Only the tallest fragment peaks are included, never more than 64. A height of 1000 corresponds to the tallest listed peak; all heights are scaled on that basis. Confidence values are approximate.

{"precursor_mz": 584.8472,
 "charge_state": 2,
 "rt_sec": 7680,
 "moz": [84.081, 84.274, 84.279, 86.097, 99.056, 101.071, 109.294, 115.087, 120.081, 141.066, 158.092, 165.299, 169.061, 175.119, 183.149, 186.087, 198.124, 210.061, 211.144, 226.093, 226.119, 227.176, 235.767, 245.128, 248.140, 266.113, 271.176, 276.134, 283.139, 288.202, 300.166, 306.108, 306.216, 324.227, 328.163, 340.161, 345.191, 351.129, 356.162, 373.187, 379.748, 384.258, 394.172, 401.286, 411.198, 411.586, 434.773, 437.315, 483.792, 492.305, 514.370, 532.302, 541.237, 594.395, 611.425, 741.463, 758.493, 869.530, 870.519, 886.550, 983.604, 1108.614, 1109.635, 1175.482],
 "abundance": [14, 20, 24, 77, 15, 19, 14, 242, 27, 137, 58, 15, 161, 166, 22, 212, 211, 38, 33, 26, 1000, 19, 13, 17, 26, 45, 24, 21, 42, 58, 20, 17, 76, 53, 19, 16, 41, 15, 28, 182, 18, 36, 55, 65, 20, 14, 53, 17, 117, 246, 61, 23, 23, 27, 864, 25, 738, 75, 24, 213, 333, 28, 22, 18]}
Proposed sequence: ANPQFPILIR
Confidence in the match: 99%
Calculated mass: 1167.6764 Da; Precursor error: +2.9 ppm; Intensity explained: 86%; Taxon: Caenorhabditis elegans; Observed mass: 1167.680 Da; Residues whose order the peaks leave open: A1-N2
Peak annotations: 86.097 immonium L/I; 101.071 immonium Q; 120.081 immonium F; 158.092 a2; 169.061 b2-NH3; 175.119 y1; 183.149 internal PI-CO; 186.087 b2; 198.124 internal PQ-CO; 211.144 internal PI; 226.119 internal PQ; 227.176 internal IL; 245.128 internal FP; 248.140 internal QF-CO; 266.113 b3-NH3; 271.176 y2-NH3; 276.134 internal QF; 283.139 b3; 288.202 y2; 306.216 y5++; 324.227 internal PIL; 340.161 internal NPQ; 373.187 internal PQF; 379.748 y6++; 384.258 y3-NH3; 394.172 b4-NH3; 401.286 y3; 411.198 b4; 437.315 internal PILI; 483.792 y8-NH3++; 492.305 y8++; 514.370 y4; 541.237 b5-NH3; 594.395 y5-NH3; 611.425 y5; 741.463 y6-NH3; 758.493 y6; 869.530 y7-NH3; 886.550 y7; 983.604 y8

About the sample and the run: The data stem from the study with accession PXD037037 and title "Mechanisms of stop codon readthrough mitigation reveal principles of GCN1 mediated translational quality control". The study's record names Caenorhabditis elegans and Homo sapiens. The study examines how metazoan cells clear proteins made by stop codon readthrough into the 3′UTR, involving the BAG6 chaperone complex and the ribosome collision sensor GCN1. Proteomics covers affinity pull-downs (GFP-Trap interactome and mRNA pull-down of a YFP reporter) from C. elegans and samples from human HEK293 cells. Enzyme used for proteolysis: trypsin. Instrument used: Q Exactive HF. Fragmentation used: HCD.